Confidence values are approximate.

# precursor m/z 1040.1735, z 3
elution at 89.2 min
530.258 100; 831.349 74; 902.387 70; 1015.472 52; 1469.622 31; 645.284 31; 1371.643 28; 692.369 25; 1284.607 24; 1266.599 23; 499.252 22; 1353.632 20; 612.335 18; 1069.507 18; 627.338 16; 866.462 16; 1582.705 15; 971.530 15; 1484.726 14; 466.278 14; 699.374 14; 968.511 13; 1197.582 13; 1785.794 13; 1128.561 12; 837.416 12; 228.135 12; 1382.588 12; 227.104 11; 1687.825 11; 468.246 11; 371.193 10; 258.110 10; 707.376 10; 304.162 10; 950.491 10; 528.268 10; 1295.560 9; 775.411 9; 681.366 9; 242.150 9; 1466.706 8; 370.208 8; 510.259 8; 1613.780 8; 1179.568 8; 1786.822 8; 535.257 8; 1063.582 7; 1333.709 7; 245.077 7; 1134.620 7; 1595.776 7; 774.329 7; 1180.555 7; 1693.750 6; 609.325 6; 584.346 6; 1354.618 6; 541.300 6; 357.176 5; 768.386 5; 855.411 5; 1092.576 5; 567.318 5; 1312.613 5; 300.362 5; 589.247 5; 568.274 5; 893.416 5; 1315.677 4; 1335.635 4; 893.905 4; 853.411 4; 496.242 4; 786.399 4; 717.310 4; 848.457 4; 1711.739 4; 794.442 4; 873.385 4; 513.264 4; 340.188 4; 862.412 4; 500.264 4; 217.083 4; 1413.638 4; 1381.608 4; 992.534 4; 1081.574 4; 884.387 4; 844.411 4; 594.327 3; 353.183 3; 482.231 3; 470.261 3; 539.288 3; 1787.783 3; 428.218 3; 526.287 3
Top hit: TPETVVPAAPELQPSTSTDQPVT[Phospho]PEPTSR[Label:13C(6)] (prob. 90%)
Chemical formula: C124[13C]6H211N34O52P
Monoisotopic mass: 3117.4850 Da
Mass error: +4.4 ppm
Cleavages seen: 12 of 28
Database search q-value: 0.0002
Protein: Mediator of DNA damage checkpoint protein 1 (MDC1, Q14676)
Position in protein: 1526-1554
Organism: Homo sapiens
Observed mass: 3117.499 Da
Order not fixed by the main ion series: T1-V5, P7-A9, P10-E11, L12-Q13, P14-S17, P21-V22, P24-E25, P26-R29
Marked peaks: 340.188 = internal PEL; 353.183 = internal ELQ-H2O; 371.193 = internal ELQ; 466.278 = y4; 468.246 = internal PELQ; 510.259 = b5-H2O; 526.287 = internal PETVV; 528.268 = b5; 535.257 = y9(2+); 589.247 = internal PSTSTD; 609.325 = b6-H2O; 627.338 = b6; 692.369 = y6; 775.411 = y7-H3PO4; 844.411 = y16-H3PO4(2+); 848.457 = b9-H2O; 866.462 = b9; 873.385 = y7; 884.387 = y16-H2O(2+); 893.416 = y16(2+); 971.530 = y9-H3PO4; 1069.507 = y9; 1092.576 = b11; 1179.568 = y10-H2O; 1180.555 = y10-NH3; 1197.582 = y10; 1295.560 = y11-NH3; 1312.613 = y11; 1315.677 = b13-H2O; 1333.709 = b13; 1413.638 = y12; 1785.794 = y16

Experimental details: Species of origin: Homo sapiens. Sample conditions: strain: Jurkat (CD22BBz CAR clone) co-incubated with NALM6; material: cells; time: 15 min co-incubation; extract: phosphopeptides (TiO2 and Fe-NTA enrichment); fraction: high pH fraction 6. The protein sample was treated with trypsin for digestion. Setup: Q Exactive HF-X, HCD.